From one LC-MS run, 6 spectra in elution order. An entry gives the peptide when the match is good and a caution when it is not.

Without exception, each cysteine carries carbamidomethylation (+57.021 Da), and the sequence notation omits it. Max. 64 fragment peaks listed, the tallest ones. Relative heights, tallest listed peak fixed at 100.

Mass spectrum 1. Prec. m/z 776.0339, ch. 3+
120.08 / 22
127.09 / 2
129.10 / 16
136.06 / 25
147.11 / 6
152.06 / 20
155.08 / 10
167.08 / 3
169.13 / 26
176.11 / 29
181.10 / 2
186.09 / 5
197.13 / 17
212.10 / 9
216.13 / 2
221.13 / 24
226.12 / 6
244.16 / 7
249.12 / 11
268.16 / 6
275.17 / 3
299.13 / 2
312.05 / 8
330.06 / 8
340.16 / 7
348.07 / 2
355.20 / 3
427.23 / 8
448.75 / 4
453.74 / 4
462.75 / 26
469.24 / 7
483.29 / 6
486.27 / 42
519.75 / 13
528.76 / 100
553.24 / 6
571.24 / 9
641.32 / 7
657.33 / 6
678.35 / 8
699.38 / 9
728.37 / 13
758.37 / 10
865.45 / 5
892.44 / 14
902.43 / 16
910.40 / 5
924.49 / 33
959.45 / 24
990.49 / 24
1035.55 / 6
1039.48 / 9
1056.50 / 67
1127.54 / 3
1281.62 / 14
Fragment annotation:
mz,ion
528.76,y11++
1056.50,y11+
486.27,y4+
169.13,int PV-CO
221.13,a2+
959.45,y10+
990.49,y21-H3PO4++
120.08,F immonium
197.13,int PV
902.43,y9+
129.10,y1-H2O+
892.44,y19-H3PO4++
1281.62,y14+
519.75,y11-H2O++
249.12,b2+
758.37,y7+
155.08,int PG
1039.48,y21++
212.10,int PN
427.23,b4-H2O+
469.24,y4-NH3+
641.32,y14++
340.16,int QPN
483.29,int PVASK
147.11,y1+
268.16,int PVA
226.12,int QP
1127.54,y12+
355.20,int PVAS
275.17,y2+
299.13,int PGGS
127.09,int PG-CO
216.13,int SK
Best hit: FTPVASKFS[+79.9663]PGAPGGSGSQPNQK 85% / FTPVAS[+79.9663]KFSPGAPGGSGSQPNQK 10%

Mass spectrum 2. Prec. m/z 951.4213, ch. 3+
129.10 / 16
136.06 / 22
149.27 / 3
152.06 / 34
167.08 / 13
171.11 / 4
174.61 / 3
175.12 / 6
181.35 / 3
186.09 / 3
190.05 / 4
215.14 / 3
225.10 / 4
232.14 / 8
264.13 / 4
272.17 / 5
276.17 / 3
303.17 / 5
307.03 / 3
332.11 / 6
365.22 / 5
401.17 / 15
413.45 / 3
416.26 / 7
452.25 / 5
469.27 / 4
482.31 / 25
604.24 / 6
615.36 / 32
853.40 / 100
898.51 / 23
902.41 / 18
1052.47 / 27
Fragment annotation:
mz,ion
615.36,y6+
898.51,y9+
232.14,y2+
416.26,y4+
175.12,y1+
604.24,b4+
303.17,y3+
190.05,b1+
Best hit: [+42.0106]-M[+15.9949]EERPAETNANVDNSAS[+79.9663]PSVAQLAGR 75% / [+42.0106]-M[+15.9949]EERPAETNANVDNS[+79.9663]ASPSVAQLAGR 10%

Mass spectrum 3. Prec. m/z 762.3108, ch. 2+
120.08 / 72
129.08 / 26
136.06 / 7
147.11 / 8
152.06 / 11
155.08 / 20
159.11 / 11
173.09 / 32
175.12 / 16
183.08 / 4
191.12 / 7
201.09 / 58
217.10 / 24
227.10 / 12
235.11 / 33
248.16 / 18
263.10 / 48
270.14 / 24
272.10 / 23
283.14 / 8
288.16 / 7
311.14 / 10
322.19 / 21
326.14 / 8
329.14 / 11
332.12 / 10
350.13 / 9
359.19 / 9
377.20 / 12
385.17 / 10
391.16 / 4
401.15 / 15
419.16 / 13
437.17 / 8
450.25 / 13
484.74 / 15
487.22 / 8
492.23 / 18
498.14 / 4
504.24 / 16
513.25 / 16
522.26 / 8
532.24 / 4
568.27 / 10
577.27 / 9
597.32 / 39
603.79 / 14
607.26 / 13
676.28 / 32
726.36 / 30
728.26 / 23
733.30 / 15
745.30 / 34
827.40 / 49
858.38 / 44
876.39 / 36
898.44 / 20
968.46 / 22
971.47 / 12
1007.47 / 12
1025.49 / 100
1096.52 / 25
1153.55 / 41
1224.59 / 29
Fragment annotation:
mz,ion
120.08,F immonium
263.10,b2+
876.39,y8-H3PO4+
235.11,a2+
676.28,y6-H3PO4+
270.14,int SSL-H2O
248.16,y2+
492.23,y4+
607.26,y5+
419.16,b4-H2O+
377.20,y3+
332.12,b3-H2O+
350.13,b3+
359.19,y3-H2O+
437.17,b4+
147.11,y1+
288.16,int SSL
532.24,b5-H2O+
Best hit: FDSSLLSS[+79.9663]DDETK 65% / FDSSLLS[+79.9663]SDDETK 30%

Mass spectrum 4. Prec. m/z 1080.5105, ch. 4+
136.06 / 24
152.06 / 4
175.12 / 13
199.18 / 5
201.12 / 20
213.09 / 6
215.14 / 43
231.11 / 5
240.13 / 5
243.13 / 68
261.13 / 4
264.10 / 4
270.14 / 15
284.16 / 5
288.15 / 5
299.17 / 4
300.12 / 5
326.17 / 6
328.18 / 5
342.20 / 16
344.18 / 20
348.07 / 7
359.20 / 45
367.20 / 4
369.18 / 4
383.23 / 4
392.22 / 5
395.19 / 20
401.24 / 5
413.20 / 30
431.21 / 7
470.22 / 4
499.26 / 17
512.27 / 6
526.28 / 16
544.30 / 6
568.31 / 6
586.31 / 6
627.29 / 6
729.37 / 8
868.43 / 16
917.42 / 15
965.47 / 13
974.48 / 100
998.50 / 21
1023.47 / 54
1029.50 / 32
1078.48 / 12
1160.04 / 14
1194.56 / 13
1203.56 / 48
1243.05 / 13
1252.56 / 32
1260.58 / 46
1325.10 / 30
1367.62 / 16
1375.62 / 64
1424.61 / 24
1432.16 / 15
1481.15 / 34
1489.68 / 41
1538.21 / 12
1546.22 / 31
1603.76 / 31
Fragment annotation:
mz,ion
974.48,y18-H3PO4++
243.13,b2+
1023.47,y18++
1203.56,y22-H3PO4++
359.20,y3+
215.14,a2+
1252.56,y22++
413.20,b4-H2O+
998.50,b10-H2O+
344.18,b3+
201.12,int SI
499.26,y5-H3PO4+
342.20,int IID
526.28,b5-H2O+
868.43,y16-H3PO4++
917.42,y16++
270.14,int STV-H2O
1160.04,y21-H3PO4++
175.12,y1+
1078.48,y19-H2O++
729.37,b7+
431.21,b4+
326.17,b3-H2O+
213.09,int PD
512.27,int PDSLV
544.30,b5+
328.18,int LVD
401.24,int STVI
300.12,int PDS
288.15,int STV
299.17,int IGQ
Best hit: IETSIGQSTVIIDLTEDSNEQPDSLVDHNKLNSEAS[+79.9663]PSR 85%

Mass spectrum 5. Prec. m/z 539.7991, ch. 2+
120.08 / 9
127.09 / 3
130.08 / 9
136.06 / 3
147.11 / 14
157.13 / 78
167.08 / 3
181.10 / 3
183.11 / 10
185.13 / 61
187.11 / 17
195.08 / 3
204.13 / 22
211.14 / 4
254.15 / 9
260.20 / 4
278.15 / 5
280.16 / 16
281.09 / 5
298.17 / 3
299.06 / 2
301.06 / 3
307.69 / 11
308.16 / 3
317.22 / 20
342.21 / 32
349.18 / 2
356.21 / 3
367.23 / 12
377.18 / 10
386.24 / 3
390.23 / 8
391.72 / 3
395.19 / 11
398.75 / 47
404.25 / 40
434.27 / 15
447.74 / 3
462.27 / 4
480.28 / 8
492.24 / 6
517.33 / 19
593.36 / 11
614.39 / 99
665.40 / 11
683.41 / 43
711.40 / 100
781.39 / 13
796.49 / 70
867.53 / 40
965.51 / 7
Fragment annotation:
mz,ion
614.39,y6+
157.13,a2+
796.49,y8-H3PO4+
185.13,b2+
398.75,y8-H3PO4++
683.41,y7-H3PO4+
404.25,y4+
867.53,y9-H3PO4+
342.21,y7-H3PO4++
204.13,y2+
317.22,y3+
517.33,y5+
187.11,y2-NH3+
280.16,int PLS-H2O
434.27,y9-H3PO4++
147.11,y1+
781.39,y7+
367.23,b4-H3PO4+
307.69,y6++
130.08,y1-NH3+
965.51,y9+
281.09,int LS[+79.9663]
211.14,int PL
447.74,y8++
386.24,y4-H2O+
298.17,int PLS
Best hit: LALS[+79.9663]PLSLGK 99%

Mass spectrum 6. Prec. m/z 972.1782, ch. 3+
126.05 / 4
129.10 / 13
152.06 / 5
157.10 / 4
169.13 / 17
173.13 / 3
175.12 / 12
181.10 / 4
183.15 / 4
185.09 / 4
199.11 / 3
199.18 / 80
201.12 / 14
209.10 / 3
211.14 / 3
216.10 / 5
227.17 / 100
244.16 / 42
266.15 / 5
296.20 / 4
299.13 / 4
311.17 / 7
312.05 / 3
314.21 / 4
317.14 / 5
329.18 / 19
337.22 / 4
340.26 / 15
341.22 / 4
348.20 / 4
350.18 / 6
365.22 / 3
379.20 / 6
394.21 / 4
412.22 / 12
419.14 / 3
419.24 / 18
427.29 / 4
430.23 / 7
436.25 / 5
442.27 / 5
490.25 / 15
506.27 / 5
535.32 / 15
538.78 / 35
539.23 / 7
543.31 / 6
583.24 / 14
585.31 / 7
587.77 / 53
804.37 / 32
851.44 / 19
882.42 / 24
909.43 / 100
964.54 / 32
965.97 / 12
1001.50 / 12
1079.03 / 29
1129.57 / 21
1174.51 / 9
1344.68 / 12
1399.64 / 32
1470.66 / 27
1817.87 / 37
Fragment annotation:
mz,ion
227.17,b2+
909.43,y17++
199.18,a2+
244.16,y2+
1817.87,y17+
1399.64,y13+
804.37,y15++
1470.66,y14+
882.42,y8+
329.18,int LSQ
419.24,int PLHA
340.26,b3+
201.12,int LS
583.24,y5+
129.10,y1-H2O+
1344.68,y26++
1001.50,y19++
965.97,y18++
311.17,int LSQ-H2O
430.23,int LSQT
442.27,int LLSQ
317.14,int SQT
216.10,int SQ
506.27,int PLHAS
314.21,int LLS
183.15,int IP-CO
341.22,int GVAI
157.10,int GV
299.13,int SQT-H2O
348.20,int PLH
296.20,int LLS-H2O
427.29,b4+
173.13,int LS-CO
211.14,int IP
209.10,int HA
Best hit: ILLSQTTGVAIPLHASSLDDVSLAST[+79.9663]PK 70% / ILLSQTTGVAIPLHASSLDDVSLAS[+79.9663]TPK 20%

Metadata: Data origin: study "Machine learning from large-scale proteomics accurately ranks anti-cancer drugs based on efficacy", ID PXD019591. Species: Homo sapiens. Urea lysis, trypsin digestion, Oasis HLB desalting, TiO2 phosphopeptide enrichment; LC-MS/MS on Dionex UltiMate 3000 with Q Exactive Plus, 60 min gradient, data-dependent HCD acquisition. Proteolysis was carried out with trypsin. Mass spectrometer used: Q Exactive Plus.